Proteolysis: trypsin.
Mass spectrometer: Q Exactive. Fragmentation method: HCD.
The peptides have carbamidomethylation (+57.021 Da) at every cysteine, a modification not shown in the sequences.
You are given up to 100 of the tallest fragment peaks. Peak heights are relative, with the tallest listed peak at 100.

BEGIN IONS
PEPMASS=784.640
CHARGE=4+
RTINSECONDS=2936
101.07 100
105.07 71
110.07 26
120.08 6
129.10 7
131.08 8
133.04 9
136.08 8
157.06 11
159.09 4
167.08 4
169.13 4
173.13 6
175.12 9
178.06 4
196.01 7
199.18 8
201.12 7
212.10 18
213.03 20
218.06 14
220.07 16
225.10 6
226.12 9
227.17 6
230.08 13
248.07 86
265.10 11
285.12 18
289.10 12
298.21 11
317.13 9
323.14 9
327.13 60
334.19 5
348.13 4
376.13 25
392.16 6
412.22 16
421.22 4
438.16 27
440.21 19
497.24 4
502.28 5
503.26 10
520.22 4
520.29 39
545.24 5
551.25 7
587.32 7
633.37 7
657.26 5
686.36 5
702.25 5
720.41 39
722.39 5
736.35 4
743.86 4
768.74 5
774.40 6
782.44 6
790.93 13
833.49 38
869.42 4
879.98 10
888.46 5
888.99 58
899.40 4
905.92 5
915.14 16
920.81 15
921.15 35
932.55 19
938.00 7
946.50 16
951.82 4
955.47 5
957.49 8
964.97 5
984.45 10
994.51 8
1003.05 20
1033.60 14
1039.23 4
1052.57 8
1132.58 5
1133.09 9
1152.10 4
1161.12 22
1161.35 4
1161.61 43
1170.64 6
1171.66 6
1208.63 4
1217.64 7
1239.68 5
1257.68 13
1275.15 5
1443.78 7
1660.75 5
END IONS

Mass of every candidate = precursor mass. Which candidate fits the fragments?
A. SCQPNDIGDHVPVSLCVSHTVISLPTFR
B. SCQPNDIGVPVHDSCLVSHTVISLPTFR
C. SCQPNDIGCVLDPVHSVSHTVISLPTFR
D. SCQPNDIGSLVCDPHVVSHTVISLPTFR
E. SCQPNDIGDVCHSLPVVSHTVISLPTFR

Option C.

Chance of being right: 0.99
Explained peaks:
- 175.12: y1
- 520.29: y4
- 633.37: y5
- 720.41: y6
- 833.49: y7
- 932.55: y8
- 1033.60: y9
- 1170.64: y10
- 1257.68: y11
- 1443.78: y13
- 722.39: y13^2
- 790.93: y14^2
- 888.99: y16^2
- 946.50: y17^2
- 1003.05: y18^2
- 1052.57: y19^2
- 1132.58: y20^2
- 1161.12: y21^2
- 774.40: y21^3
- 1217.64: y22^2
- 1275.15: y23^2
- 888.46: y24^3
- 920.81: y25^3
- 248.07: b2
- 376.13: b3
- 702.25: b6
- 502.28: y4-H2O
- 503.26: y4-NH3
- 1239.68: y11-H2O
- 879.98: y16-H2O^2
- 938.00: y17-NH3^2
- 1152.10: y21-H2O^2
- 1208.63: y22-H2O^2
- 220.07: a2
- 348.13: a3
- 173.13: int TV-CO
- 201.12: int TV
- 212.10: int PN
- 218.06: int GC
- 225.10: int HS
- 226.12: int QP
- 230.08: int ND
- 289.10: int CQ
- 317.13: int GCV
- 327.13: int PND
- 334.19: int PVH
- 421.22: int PVHS
- 440.21: int PNDI
- 497.24: int PNDIG
- 657.26: int PNDIGC
- 101.07: immonium Q
- 110.07: immonium H
- 120.08: immonium F
- 133.04: immonium C(cam)
- 921.15: y25^3 13C
- 1133.09: y20^2 13C
- 1161.61: y21^2 13C